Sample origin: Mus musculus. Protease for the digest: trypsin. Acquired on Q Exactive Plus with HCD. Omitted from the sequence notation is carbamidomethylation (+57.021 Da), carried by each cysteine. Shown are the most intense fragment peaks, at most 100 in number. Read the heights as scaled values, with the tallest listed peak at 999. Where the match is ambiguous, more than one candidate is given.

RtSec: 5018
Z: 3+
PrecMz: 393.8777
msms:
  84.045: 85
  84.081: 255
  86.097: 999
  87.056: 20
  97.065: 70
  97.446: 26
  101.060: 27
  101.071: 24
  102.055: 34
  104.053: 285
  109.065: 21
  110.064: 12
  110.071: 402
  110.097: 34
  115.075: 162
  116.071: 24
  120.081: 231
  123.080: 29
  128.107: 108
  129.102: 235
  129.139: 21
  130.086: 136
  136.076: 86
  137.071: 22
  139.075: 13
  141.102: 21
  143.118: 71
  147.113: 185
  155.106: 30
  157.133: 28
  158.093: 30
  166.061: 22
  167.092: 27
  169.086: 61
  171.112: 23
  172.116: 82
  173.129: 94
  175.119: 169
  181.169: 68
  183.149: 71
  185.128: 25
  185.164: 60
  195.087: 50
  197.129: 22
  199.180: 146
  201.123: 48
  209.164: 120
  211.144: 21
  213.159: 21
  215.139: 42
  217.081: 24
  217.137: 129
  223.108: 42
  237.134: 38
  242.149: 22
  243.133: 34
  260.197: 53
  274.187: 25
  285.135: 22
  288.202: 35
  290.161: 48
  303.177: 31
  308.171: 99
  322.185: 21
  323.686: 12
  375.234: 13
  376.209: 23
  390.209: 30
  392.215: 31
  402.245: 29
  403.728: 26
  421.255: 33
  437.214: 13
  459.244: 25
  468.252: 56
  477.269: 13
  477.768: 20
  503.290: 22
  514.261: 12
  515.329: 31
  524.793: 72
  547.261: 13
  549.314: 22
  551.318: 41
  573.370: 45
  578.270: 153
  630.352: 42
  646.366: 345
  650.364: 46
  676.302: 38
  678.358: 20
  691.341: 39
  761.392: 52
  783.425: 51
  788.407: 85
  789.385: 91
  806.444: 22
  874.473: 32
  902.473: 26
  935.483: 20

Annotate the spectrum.
imm E-H2O 84.045
imm K-NH3 84.081
imm L/I 86.097
imm Q 101.071
imm E 102.055
imm M 104.053
imm F 120.081
y1-H2O+ 129.102
y1-NH3+ 130.086
y1+ 147.113
a2+ 217.137
y2+ 260.197
y6++ 403.728
y7-H2O++ 459.244
y7++ 468.252
int(LEDR) 514.261
y8++ 524.793
int(DRFQ) 547.261
y6+ 806.444
y7+ 935.483

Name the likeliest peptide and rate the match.
MLEDRFQLK
Match confidence: 0.99
Lower-ranked matches: none
Likely interfering peptide: IIAVHPQFVR, 3+, precursor 393.90. Ions: y1+ 175.119, y2+ 274.187, y3+ 421.255, y4+ 549.314, y5+ 646.366, y6+ 783.425